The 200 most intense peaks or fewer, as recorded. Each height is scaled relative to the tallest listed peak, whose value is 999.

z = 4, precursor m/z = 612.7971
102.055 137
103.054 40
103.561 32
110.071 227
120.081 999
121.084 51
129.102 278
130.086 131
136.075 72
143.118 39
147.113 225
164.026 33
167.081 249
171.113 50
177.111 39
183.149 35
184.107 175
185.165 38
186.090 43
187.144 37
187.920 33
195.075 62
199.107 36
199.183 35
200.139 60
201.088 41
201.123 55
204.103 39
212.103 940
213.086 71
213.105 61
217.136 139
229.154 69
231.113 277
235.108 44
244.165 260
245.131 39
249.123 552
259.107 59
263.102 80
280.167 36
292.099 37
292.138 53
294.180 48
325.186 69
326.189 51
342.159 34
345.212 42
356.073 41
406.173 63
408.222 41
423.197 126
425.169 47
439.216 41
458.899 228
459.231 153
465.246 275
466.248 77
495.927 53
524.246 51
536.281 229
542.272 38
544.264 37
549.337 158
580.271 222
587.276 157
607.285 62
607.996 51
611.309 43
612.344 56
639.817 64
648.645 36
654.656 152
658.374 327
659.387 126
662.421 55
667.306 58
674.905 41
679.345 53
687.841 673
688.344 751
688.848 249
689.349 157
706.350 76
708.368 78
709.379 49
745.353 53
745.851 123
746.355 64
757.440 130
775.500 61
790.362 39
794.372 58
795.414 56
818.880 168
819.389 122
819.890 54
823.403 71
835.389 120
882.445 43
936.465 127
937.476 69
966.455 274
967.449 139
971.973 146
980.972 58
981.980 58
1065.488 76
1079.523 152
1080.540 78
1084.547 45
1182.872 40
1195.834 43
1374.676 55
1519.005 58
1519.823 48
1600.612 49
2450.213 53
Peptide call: EFPNPNIFDPGHFLDKN(deam)GNFK
Match confidence: secure
Lower-ranked matches: none close
Modifications: deamidation on N17
Chemical formula: C114H158N28O33
Calculated monoisotopic mass: 2447.1546 Da
Precursor mass error: +1.9 ppm
Cleavages seen: 13 of 20
From protein: Cytochrome P450 2C8 (CYP2C8, P10632)
Residues: 400-420
Taxon: Homo sapiens
Order taken from the database: E1-N4, P5-I7, P10-H12
Peak labels:
  102.06 a1
  110.07 imm(H)
  120.08 imm(F)
  121.08 imm(F) 13C
  129.10 y1-18
  130.09 y1-17
  147.11 y1
  249.12 a2
  259.11 b2-18
  292.14 int PGH
  294.18 y2
  325.19 int PNI
  408.22 y3
  423.20 int PNPN
  458.90 y12^3
  459.23 y12^3 13C
  465.25 y4
  466.25 y4 13C
  536.28 int PNPNI
  542.27 y9^2
  580.27 y5
  587.28 int PNIFD
  687.84 y12^2
  688.34 y12^2 13C
  688.85 y12^2 13C2
  689.35 y12^2 13C3
  708.37 y6
  745.35 y13^2
  794.37 b7-18
  818.88 y14^2
  823.40 y7
  936.47 y8
  937.48 y8 13C
  971.97 y17-18^2
  980.97 y17^2
  1374.68 y12

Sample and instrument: The sample comes from Homo sapiens. Enzyme: trypsin. Fragmentation: HCD.